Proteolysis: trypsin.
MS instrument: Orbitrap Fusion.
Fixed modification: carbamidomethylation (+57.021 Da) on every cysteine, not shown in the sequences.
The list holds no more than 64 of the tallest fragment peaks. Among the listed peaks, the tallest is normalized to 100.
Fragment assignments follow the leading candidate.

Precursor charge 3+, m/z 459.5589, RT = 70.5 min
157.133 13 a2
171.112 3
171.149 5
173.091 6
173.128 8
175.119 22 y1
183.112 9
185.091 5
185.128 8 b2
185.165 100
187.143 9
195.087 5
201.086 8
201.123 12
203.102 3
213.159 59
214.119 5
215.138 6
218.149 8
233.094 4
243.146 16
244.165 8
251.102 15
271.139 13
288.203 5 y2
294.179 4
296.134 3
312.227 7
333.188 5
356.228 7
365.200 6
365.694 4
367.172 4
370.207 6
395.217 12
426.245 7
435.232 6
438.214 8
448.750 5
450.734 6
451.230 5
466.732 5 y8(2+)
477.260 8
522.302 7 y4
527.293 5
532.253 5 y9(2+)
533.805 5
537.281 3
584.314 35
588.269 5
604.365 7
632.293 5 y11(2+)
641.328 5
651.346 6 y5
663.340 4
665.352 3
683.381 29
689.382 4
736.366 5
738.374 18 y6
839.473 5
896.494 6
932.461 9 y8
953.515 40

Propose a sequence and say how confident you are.
#1 IAEMGHSESFLR (0.99)
Probably mixed in: VLVIGGGVVGTHAAK/3 at m/z 459.94, with 213.159 is b2; 218.149 is y2; 312.227 is b3; 426.245 is y4; 527.293 is y5; 584.314 is y6; 683.381 is y7; 839.473 is y9; 896.494 is y10; 953.515 is y11